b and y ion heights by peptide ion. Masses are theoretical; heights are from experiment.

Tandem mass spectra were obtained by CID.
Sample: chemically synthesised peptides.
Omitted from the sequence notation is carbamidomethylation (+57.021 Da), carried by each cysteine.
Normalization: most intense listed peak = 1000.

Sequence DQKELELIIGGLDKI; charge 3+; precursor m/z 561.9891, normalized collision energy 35
1. m/z 776.933 | RelativeIntensity 1000 | label b14^2
2. m/z 541.808 | RelativeIntensity 220 | label b9^2
3. m/z 602.351 | RelativeIntensity 150 | label y6
4. m/z 485.266 | RelativeIntensity 110 | label b8^2
5. m/z 969.525 | RelativeIntensity 80 | label b8
6. m/z 471.305 | RelativeIntensity 60 | label y9^2
7. m/z 545.329 | RelativeIntensity 60 | label y5
8. m/z 715.435 | RelativeIntensity 50 | label y7
9. m/z 358.221 | RelativeIntensity 40 | label y7^2
10. m/z 856.441 | RelativeIntensity 40 | label b7
11. m/z 570.319 | RelativeIntensity 30 | label b10^2
12. m/z 655.372 | RelativeIntensity 30 | label b12^2
13. m/z 428.724 | RelativeIntensity 20 | label b7^2
14. m/z 598.830 | RelativeIntensity 20 | label b11^2
15. m/z 712.885 | RelativeIntensity 20 | label b13^2
16. m/z 1082.609 | RelativeIntensity 20 | label b9
17. m/z 375.224 | RelativeIntensity 10 | label y3
18. m/z 414.763 | RelativeIntensity 10 | label y8^2
19. m/z 743.357 | RelativeIntensity 10 | label b6

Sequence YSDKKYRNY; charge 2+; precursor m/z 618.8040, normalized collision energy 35
1. m/z 537.272 | RelativeIntensity 1000 | label y8^2
2. m/z 743.383 | RelativeIntensity 870 | label y5
3. m/z 436.243 | RelativeIntensity 730 | label y6^2
4. m/z 528.267 | RelativeIntensity 470 | label b8^2
5. m/z 494.225 | RelativeIntensity 450 | label b4
6. m/z 452.225 | RelativeIntensity 340 | label y3
7. m/z 871.478 | RelativeIntensity 230 | label y6
8. m/z 366.130 | RelativeIntensity 110 | label b3
9. m/z 471.246 | RelativeIntensity 100 | label b7^2
10. m/z 986.505 | RelativeIntensity 90 | label y7
11. m/z 785.383 | RelativeIntensity 60 | label b6
12. m/z 941.484 | RelativeIntensity 60 | label b7
13. m/z 296.124 | RelativeIntensity 50 | label y2
14. m/z 372.195 | RelativeIntensity 50 | label y5^2
15. m/z 251.103 | RelativeIntensity 40 | label b2
16. m/z 615.289 | RelativeIntensity 40 | label y4
17. m/z 1073.537 | RelativeIntensity 30 | label y8
18. m/z 1055.527 | RelativeIntensity 10 | label b8

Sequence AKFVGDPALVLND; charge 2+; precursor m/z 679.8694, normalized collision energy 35
1. m/z 998.567 | RelativeIntensity 1000 | label b10
2. m/z 613.351 | RelativeIntensity 620 | label b12^2
3. m/z 618.325 | RelativeIntensity 410 | label b6
4. m/z 899.499 | RelativeIntensity 410 | label b9
5. m/z 1111.651 | RelativeIntensity 370 | label b11
6. m/z 741.414 | RelativeIntensity 310 | label y7
7. m/z 361.172 | RelativeIntensity 260 | label y3
8. m/z 556.329 | RelativeIntensity 230 | label b11^2
9. m/z 460.240 | RelativeIntensity 130 | label y4
10. m/z 913.463 | RelativeIntensity 130 | label y9
11. m/z 786.414 | RelativeIntensity 120 | label b8
12. m/z 248.088 | RelativeIntensity 110 | label y2
13. m/z 446.276 | RelativeIntensity 110 | label b4
14. m/z 573.324 | RelativeIntensity 90 | label y5
15. m/z 499.787 | RelativeIntensity 60 | label b10^2
16. m/z 503.298 | RelativeIntensity 50 | label b5
17. m/z 644.361 | RelativeIntensity 50 | label y6
18. m/z 1159.599 | RelativeIntensity 50 | label y11
19. m/z 856.441 | RelativeIntensity 40 | label y8
20. m/z 1012.531 | RelativeIntensity 40 | label y10
21. m/z 450.253 | RelativeIntensity 20 | label b9^2
22. m/z 200.139 | RelativeIntensity 10 | label b2
23. m/z 347.208 | RelativeIntensity 10 | label b3

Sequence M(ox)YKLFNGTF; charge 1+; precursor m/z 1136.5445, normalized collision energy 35
1. m/z 826.446 | RelativeIntensity 1000 | label y7
2. m/z 971.466 | RelativeIntensity 980 | label b8
3. m/z 699.353 | RelativeIntensity 850 | label b5
4. m/z 813.396 | RelativeIntensity 740 | label b6
5. m/z 552.285 | RelativeIntensity 690 | label b4
6. m/z 698.351 | RelativeIntensity 350 | label y6
7. m/z 870.418 | RelativeIntensity 280 | label b7
8. m/z 989.509 | RelativeIntensity 180 | label y8
9. m/z 439.201 | RelativeIntensity 170 | label b3
10. m/z 585.267 | RelativeIntensity 90 | label y5